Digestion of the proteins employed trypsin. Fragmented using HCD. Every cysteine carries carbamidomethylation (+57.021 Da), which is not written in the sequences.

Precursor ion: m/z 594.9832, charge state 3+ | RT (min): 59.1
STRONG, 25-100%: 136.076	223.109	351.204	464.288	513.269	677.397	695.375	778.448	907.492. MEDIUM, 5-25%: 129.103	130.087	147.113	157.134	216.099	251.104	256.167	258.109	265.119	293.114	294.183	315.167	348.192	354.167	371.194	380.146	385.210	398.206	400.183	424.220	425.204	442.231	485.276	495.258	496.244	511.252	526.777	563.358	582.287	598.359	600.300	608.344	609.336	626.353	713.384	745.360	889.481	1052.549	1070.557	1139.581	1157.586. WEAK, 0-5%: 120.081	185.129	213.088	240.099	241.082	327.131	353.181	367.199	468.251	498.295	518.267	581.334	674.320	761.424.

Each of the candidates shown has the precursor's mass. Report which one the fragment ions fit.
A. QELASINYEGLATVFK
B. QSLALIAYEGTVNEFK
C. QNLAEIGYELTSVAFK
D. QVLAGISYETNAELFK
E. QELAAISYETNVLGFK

E
Matched b and y ions per candidate: 5 for A, 3 for B, 3 for C, 2 for D and 16 for E.

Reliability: 99%
Fragment ions: 147.113 y_1 | 294.183 y_2 | 351.204 y_3 | 464.288 y_4 | 563.358 y_5 | 677.397 y_6 | 778.448 y_7 | 907.492 y_8 | 1070.557 y_9 | 1157.586 y_10 | 258.109 b_2 | 371.194 b_3 | 442.231 b_4 | 513.269 b_5 | 626.353 b_6 | 713.384 b_7 | 129.103 y_1-H2O | 130.087 y_1-NH3 | 761.424 y_7-NH3 | 889.481 y_8-H2O | 1052.549 y_9-H2O | 526.777 y_9-H2O++ | 1139.581 y_10-H2O | 240.099 b_2-H2O | 241.082 b_2-NH3 | 353.181 b_3-H2O | 354.167 b_3-NH3 | 424.220 b_4-H2O | 425.204 b_4-NH3 | 495.258 b_5-H2O | 496.244 b_5-NH3 | 608.344 b_6-H2O | 695.375 b_7-H2O | 485.276 a_5 | 598.359 a_6 | 157.134 LA-CO internal | 185.129 LA internal | 216.099 TN internal | 223.109 SY-CO internal | 251.104 SY internal | 256.167 LAA internal | 265.119 YE-CO internal | 293.114 YE internal | 315.167 TNV internal | 380.146 SYE internal | 385.210 ELAA internal | 120.081 F immonium | 136.076 Y immonium